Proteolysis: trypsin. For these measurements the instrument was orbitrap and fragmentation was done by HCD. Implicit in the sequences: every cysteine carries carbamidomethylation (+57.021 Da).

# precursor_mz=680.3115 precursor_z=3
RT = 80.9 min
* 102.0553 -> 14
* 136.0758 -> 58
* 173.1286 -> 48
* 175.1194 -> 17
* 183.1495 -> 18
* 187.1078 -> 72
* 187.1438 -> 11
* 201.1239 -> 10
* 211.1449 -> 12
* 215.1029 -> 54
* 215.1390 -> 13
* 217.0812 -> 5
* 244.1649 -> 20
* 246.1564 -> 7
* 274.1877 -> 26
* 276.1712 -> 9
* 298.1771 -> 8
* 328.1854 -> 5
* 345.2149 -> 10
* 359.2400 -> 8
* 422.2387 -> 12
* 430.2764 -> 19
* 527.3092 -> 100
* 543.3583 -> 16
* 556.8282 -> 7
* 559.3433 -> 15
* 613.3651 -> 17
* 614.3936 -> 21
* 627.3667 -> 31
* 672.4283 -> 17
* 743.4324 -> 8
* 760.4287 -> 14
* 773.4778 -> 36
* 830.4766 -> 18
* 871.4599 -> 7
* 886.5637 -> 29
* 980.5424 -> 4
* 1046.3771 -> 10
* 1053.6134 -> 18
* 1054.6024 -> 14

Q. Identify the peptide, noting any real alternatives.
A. {"LGEDEASDNDYSEALALAR": 0.99}

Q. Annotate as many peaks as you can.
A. {"136.0758": "imm Y", "614.3936": "y6", "430.2764": "y4", "830.4766": "y8", "175.1194": "y1", "543.3583": "y5", "102.0553": "imm E", "1046.3771": "b10", "359.2400": "y3", "743.4324": "y7", "246.1564": "y2"}

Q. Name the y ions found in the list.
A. y1, y2, y3, y4, y5, y6, y7 and y8.

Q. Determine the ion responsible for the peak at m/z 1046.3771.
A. Ion b10 is the peak at m/z 1046.3771: the first 10 residues (LGEDEASDND), charge 1+.

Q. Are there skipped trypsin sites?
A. No, none.